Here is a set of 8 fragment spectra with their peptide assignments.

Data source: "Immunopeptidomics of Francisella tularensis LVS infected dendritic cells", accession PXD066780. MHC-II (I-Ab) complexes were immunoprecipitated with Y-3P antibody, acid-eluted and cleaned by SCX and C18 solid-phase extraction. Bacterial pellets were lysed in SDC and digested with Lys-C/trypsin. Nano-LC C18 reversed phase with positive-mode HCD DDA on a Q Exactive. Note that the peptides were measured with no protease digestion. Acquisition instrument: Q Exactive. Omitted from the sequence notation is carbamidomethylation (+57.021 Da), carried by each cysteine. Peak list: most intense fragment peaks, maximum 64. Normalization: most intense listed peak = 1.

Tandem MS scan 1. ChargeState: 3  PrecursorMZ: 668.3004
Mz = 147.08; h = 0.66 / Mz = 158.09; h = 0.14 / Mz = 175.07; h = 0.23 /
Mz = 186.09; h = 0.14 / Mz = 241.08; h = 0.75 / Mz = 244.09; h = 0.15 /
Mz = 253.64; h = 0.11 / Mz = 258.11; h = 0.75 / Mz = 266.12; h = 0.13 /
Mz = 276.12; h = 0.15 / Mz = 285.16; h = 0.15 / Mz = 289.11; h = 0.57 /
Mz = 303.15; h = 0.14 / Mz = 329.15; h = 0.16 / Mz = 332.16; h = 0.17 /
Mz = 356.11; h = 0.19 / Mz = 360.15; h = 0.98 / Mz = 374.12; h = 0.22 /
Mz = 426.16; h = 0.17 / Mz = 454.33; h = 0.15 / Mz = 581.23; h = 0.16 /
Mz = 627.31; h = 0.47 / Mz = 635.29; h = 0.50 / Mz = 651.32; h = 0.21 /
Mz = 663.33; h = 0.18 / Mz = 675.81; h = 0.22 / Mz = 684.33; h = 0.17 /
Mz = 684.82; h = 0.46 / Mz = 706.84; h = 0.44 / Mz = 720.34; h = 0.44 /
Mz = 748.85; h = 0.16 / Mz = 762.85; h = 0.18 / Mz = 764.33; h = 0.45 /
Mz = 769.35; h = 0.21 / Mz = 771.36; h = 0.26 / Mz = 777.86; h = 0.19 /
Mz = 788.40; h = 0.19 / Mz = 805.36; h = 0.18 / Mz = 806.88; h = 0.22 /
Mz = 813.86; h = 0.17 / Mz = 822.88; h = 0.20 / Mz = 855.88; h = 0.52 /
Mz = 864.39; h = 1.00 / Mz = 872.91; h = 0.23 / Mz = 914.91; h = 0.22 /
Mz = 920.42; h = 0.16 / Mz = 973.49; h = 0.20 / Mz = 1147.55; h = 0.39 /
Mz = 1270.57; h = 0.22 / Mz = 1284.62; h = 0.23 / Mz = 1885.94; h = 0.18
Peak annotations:
147.08 a2
158.09 internal-NA-CO
175.07 b2
186.09 internal-NA
244.09 internal-DQ
258.11 y2-H2O
266.12 internal-HQ
276.12 y2
285.16 internal-NAV
289.11 b3
329.15 internal-QEA
332.16 a4
360.15 b4
374.12 y3-NH3
706.84 b13^2
762.85 b14-NH3^2
764.33 y13-NH3^2
771.36 b14^2
806.88 b15^2
813.86 y14-NH3^2
855.88 b16-NH3^2
864.39 b16^2
914.91 y16^2
1147.55 b11
1284.62 b12
Peptide call: SSNAVYRAPSNHQEADQE (0.99)
Mass error: +0.9 ppm | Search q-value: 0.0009 | Residues whose order the peaks leave open: V5-N11, Q17-E18

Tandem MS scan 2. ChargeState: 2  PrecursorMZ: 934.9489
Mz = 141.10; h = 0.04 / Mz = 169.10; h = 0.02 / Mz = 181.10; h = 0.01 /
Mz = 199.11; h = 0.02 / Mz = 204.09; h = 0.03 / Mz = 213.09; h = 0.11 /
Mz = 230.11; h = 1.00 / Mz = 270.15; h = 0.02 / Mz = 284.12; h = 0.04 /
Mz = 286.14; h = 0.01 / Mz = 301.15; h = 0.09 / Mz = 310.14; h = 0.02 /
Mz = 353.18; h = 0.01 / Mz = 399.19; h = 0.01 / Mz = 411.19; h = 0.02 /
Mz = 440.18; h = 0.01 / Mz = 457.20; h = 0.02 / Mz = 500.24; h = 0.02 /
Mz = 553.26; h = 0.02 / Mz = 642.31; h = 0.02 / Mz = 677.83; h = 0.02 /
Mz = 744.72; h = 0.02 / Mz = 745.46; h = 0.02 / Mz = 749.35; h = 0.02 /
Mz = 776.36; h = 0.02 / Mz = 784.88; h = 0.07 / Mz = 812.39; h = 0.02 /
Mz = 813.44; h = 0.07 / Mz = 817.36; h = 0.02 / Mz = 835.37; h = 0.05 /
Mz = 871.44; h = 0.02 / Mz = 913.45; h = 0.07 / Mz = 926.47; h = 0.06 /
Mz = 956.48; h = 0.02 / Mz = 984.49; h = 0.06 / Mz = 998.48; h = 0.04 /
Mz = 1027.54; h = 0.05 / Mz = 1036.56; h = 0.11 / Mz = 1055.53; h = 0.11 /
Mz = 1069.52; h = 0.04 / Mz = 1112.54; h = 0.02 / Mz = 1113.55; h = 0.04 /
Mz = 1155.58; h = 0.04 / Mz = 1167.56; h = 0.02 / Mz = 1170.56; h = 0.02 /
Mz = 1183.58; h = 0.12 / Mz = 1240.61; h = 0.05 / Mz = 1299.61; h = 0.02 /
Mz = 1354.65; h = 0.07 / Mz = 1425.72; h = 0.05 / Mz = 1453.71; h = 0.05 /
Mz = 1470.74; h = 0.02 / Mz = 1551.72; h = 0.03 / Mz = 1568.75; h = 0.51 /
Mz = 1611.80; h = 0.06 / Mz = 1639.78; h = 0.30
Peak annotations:
141.10 a2
169.10 b2
181.10 internal-PT-H2O
199.11 internal-PT
213.09 y2-NH3
230.11 y2
270.15 b3
284.12 y3-NH3
286.14 internal-VDA
301.15 y3
399.19 b4
500.24 b5
553.26 b6-H2O
677.83 b13^2
776.36 b15-NH3^2
784.88 b15^2
913.45 b8
984.49 b9
1027.54 a10
1055.53 b10
1112.54 y11
1183.58 b11
1240.61 b12
1354.65 b13
1425.72 a14
1453.71 b14
1551.72 b15-NH3
1568.75 b15
1611.80 a16
1639.78 b16
Peptide call: APTETAWRAAQGNVDAPN (0.99)
Mass error: +1.0 ppm | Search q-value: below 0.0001 | Residues whose order the peaks leave open: A1-P2, A6-W7, P17-N18

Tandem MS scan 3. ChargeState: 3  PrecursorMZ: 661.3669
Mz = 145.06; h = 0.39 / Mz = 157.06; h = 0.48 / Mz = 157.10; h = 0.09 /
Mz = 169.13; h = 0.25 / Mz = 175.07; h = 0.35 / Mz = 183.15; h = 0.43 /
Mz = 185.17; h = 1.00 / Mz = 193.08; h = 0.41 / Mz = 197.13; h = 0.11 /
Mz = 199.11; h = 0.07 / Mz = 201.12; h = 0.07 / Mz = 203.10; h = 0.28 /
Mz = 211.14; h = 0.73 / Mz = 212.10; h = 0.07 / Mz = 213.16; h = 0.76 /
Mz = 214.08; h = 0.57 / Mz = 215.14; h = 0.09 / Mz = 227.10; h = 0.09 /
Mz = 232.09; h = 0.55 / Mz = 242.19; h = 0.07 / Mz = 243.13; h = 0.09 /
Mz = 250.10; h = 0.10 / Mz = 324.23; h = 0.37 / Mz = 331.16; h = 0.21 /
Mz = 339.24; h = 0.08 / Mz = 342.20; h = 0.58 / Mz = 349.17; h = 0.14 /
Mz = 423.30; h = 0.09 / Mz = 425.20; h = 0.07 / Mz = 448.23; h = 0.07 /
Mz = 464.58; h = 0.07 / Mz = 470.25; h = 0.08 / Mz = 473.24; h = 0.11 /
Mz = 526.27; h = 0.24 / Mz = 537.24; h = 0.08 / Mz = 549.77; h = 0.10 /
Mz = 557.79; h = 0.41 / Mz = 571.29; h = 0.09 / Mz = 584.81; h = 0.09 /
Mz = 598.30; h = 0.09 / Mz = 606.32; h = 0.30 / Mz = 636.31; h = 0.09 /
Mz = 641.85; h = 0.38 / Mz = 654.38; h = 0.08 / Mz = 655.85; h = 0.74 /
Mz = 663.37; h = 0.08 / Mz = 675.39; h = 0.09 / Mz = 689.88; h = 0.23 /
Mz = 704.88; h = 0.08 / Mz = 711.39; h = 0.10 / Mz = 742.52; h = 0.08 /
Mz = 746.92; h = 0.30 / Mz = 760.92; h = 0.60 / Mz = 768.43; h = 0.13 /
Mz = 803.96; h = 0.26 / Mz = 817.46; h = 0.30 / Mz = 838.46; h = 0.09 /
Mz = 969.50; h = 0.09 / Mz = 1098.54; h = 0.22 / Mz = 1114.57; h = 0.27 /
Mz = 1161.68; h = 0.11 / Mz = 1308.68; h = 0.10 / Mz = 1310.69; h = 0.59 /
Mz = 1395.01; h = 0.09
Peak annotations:
145.06 internal-GS
157.10 internal-VG
169.13 internal-PV-CO
175.07 y2-H2O
183.15 internal-PL-CO
185.17 a2
193.08 y2
197.13 internal-PV
211.14 internal-PL
212.10 internal-NP
213.16 b2
215.14 internal-LE-CO
232.09 y3-H2O
243.13 internal-LE
250.10 y3
324.23 internal-PLI
331.16 y4-H2O
342.20 b3
349.17 y4
423.30 internal-VPLI
448.23 internal-VHNP
473.24 b4
537.24 internal-LEMY
557.79 b9^2
606.32 b10^2
636.31 b5
654.38 y7-H2O
655.85 b11^2
760.92 b13^2
817.46 b14^2
1114.57 b9
1310.69 b11
Peptide call: VLEMYKVHNPVPLIVGSS (0.99)
Mass error: +4.1 ppm | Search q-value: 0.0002 | Residues whose order the peaks leave open: V1-L2, K6-N9, P12-L13

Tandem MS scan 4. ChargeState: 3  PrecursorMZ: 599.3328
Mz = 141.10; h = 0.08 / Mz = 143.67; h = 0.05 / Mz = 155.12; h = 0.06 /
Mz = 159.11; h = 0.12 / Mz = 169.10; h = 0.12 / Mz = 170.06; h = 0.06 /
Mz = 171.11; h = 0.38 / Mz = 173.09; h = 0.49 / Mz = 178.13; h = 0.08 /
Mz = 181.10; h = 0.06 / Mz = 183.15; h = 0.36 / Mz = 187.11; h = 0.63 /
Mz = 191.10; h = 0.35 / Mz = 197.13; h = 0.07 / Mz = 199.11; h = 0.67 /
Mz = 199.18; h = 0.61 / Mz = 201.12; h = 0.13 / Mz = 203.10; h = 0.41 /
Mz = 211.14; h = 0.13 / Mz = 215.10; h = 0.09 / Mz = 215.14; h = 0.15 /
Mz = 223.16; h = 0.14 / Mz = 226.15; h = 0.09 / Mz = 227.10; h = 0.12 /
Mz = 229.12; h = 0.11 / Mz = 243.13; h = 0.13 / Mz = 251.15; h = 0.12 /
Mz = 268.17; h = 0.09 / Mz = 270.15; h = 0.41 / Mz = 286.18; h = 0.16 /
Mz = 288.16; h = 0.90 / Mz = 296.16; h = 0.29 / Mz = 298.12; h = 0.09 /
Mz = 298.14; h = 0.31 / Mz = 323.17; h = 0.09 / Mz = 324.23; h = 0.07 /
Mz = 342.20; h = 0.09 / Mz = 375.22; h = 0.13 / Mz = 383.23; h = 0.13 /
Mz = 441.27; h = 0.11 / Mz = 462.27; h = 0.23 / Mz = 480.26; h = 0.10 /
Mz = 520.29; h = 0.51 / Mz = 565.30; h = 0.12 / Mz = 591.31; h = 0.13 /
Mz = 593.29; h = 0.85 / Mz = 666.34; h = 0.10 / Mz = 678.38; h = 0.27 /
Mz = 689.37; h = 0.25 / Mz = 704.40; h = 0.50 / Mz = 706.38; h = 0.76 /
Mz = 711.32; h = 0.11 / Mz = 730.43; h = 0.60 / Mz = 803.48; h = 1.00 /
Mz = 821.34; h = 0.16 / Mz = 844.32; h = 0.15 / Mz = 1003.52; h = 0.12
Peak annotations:
173.09 y2-H2O
191.10 y2
270.15 y3-H2O
288.16 y3
296.16 b5^2
298.14 internal-PAE
342.20 internal-VEL
383.23 y4-H2O
441.27 internal-VELV
462.27 b4
591.31 b5
593.29 internal-PPTPAE
689.37 b13-H2O^2
704.40 b6
Peptide call: YAKVELVPPTPAEIPTA (0.90)
Mass error: -0.1 ppm | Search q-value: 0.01 | Residues whose order the peaks leave open: Y1-V4, V7-I14, T16-A17

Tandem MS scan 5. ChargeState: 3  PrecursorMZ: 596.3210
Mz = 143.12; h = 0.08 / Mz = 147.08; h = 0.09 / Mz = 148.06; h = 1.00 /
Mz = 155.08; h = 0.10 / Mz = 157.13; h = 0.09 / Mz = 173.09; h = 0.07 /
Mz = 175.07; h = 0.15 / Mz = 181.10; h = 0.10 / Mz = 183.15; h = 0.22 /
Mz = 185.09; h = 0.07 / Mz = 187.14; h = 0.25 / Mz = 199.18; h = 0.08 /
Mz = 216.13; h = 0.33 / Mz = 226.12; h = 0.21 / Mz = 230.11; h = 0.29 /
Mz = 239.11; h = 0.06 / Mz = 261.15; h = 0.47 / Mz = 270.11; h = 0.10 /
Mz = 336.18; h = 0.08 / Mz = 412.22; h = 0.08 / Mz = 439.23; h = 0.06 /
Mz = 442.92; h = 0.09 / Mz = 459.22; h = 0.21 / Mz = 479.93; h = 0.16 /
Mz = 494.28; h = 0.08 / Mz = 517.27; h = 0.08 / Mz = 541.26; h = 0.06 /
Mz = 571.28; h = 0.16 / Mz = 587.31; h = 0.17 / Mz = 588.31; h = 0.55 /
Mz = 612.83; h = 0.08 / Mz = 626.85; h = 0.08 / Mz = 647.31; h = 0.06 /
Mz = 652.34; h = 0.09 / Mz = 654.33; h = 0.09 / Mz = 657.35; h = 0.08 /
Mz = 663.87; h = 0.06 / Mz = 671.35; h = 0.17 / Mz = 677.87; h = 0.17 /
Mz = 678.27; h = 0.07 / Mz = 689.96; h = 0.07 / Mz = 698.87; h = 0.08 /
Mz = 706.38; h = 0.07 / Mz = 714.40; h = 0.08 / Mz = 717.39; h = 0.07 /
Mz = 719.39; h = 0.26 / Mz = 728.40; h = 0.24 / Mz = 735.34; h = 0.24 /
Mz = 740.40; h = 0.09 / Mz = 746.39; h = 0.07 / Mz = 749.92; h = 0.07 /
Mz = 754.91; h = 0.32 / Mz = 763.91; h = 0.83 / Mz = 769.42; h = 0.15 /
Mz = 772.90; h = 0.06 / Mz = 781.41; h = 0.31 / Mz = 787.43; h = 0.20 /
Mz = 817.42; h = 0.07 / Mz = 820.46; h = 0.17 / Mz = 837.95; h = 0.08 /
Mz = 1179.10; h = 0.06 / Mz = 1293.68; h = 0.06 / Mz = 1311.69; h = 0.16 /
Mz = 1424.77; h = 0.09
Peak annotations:
148.06 y1
155.08 internal-GP
173.09 internal-TA
216.13 b2
230.11 b5^2
261.15 y2
270.11 internal-GPD
459.22 b5
587.31 b6
677.87 b14^2
719.39 b15-H2O^2
728.40 b15^2
754.91 b16-H2O^2
763.91 b16^2
769.42 b8-H2O
787.43 b8
820.46 b17^2
Peptide call: SKGADKTVKGPDGLTALE (0.90)
Mass error: -3.4 ppm | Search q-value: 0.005 | Residues whose order the peaks leave open: S1-K2, G3-D5, T7-V8, K9-L14

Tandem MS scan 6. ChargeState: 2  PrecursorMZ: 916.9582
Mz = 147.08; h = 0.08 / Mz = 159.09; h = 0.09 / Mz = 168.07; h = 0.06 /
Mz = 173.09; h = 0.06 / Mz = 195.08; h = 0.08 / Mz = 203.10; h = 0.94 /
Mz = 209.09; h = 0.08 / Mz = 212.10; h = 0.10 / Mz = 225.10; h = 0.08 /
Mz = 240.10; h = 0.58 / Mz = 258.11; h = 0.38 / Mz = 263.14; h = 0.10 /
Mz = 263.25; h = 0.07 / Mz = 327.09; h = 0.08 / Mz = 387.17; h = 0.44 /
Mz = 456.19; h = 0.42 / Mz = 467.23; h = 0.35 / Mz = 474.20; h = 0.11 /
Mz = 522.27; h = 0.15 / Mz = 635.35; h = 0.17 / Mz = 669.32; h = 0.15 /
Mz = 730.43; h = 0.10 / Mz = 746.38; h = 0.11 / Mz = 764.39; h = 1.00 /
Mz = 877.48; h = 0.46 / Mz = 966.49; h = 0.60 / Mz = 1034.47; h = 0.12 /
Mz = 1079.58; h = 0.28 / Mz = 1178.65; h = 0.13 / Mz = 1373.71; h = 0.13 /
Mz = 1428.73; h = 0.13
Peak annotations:
203.10 y2
225.10 internal-HS
240.10 b2-H2O
258.11 b2
263.14 internal-YV
387.17 b3-H2O
467.23 internal-HSLE
474.20 b4-H2O
522.27 internal-PTVHS
635.35 internal-PTVHSL
669.32 y6
966.49 y9
1079.58 y10
1178.65 y11
1428.73 y13
Peptide call: EQFSYVLPTVHSLEPS (0.90)
Mass error: +1.4 ppm | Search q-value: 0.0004 | Residues whose order the peaks leave open: E1-Q2, S4-Y5, P8-V10, H11-E14, P15-S16

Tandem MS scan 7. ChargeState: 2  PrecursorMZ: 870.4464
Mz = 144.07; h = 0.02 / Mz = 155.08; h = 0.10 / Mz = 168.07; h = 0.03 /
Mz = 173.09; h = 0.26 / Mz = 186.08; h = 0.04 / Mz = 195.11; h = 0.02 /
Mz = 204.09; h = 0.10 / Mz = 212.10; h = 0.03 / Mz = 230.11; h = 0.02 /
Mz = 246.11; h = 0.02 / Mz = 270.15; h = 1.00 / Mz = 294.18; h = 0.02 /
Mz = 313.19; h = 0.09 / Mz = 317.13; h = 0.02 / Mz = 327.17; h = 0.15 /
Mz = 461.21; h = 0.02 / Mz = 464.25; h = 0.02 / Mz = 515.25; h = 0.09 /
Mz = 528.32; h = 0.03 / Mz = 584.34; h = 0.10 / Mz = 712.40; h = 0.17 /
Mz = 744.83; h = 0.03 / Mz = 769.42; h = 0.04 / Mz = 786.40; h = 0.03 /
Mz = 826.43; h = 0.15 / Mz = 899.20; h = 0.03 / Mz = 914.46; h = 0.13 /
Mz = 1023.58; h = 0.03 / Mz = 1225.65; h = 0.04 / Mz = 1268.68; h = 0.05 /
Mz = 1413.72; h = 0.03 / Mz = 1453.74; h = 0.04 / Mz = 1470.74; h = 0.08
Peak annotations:
155.08 y2-H2O
173.09 y2
195.11 internal-PP
246.11 internal-STG
270.15 y3
313.19 internal-PSK
327.17 y4
515.25 b5
584.34 internal-PSKTGI
769.42 y17^2
786.40 b8
826.43 y9
914.46 b10
1225.65 b13
1413.72 b15
1470.74 b16
Peptide call: SDPSKTGIGAPTISTGPPG (0.90)
Mass error: +2.6 ppm | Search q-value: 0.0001 | Residues whose order the peaks leave open: S1-D2, P3-K5, T6-I8, G9-A10, P11-I13, S14-T15, P18-G19

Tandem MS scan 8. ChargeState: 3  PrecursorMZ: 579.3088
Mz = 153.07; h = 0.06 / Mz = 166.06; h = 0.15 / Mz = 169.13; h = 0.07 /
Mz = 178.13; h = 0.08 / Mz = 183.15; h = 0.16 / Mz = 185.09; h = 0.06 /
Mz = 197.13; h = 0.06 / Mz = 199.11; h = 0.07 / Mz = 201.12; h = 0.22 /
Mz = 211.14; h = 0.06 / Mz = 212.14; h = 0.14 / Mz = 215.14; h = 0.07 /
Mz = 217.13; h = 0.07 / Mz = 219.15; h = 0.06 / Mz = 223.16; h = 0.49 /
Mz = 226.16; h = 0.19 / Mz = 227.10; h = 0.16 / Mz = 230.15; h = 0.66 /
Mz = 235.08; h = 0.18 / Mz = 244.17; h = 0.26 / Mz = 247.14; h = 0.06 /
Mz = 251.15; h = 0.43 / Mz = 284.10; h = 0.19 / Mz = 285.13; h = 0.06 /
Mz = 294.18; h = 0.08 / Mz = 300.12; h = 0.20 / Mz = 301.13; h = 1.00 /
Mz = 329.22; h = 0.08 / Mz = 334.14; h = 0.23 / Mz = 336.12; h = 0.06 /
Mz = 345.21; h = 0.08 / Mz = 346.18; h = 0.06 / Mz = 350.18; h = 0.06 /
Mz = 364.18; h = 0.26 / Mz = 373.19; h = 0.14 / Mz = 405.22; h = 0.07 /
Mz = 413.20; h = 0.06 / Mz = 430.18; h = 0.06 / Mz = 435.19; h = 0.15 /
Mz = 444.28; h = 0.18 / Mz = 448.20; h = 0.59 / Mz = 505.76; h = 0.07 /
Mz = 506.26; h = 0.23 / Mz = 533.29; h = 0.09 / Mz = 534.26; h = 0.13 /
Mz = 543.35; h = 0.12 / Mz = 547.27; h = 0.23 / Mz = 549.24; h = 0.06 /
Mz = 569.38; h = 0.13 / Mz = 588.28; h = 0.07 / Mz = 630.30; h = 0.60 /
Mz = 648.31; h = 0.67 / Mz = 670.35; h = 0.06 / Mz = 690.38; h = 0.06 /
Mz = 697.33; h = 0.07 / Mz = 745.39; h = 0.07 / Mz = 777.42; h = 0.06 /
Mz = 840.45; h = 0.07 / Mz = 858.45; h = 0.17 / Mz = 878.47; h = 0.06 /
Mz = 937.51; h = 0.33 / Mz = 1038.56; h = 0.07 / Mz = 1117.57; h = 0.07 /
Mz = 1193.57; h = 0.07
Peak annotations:
183.15 internal-PL-CO
197.13 internal-LT-H2O
199.11 internal-TP
201.12 internal-VT
211.14 internal-PL
212.14 internal-TK-H2O
215.14 internal-LT
219.15 internal-FV-CO
226.16 y2-H2O
230.15 internal-TK
235.08 internal-SM[+15.9949]
244.17 y2
247.14 internal-FV
285.13 internal-HF
301.13 b2
329.22 internal-VTK
334.14 internal-SM[+15.9949]V
336.12 internal-TSM[+15.9949]
345.21 y3
346.18 internal-M[+15.9949]VV
364.18 b6-H2O^2
373.19 b6^2
430.18 b3-H2O
435.19 internal-TSM[+15.9949]V
444.28 y4
448.20 b3
543.35 y5
547.27 b4
588.28 b10-H2O^2
630.30 b5-H2O
648.31 b5
690.38 y6
777.42 y7
858.45 b7
878.47 y8
1193.57 b10
Peptide call: YHFVTPLTSM[+15.9949]VVTKP (0.99)
Mass error: +1.8 ppm | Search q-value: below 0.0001 | Residues whose order the peaks leave open: Y1-H2, K14-P15